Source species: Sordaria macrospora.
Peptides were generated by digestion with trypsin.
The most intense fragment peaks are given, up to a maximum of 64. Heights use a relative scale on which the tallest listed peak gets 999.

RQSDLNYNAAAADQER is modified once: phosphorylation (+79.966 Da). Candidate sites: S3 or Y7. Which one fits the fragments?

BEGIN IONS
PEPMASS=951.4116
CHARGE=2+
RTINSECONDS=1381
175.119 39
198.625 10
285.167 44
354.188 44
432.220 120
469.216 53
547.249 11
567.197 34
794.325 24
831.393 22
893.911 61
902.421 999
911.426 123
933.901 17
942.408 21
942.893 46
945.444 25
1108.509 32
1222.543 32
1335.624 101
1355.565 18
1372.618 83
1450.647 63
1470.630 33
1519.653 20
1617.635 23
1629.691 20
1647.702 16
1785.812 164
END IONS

Site = S3; peptide = RQS(ph)DLNYNAAAADQER. S3 fits b4 at 567.197, y12 at 1335.624 and y13 at 1450.647; the alternative, Y7, fails to.

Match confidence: 99%
Fragment matches:
m/z 175.12: y1
m/z 432.22: y3
m/z 547.25: y4
m/z 831.39: y8
m/z 945.44: y9
m/z 1108.51: y10
m/z 1222.54: y11
m/z 1335.62: y12
m/z 1450.65: y13
m/z 1617.64: y14
m/z 285.17: b2
m/z 567.20: b4
m/z 794.33: b6
m/z 1355.57: b12
m/z 1470.63: b13
m/z 1519.65: y14-H3PO4
m/z 354.19: b3-H3PO4
m/z 469.22: b4-H3PO4
m/z 1372.62: b13-H3PO4
m/z 902.42: p-H3PO4^2
m/z 942.41: p-H2O^2
m/z 942.89: p-NH3^2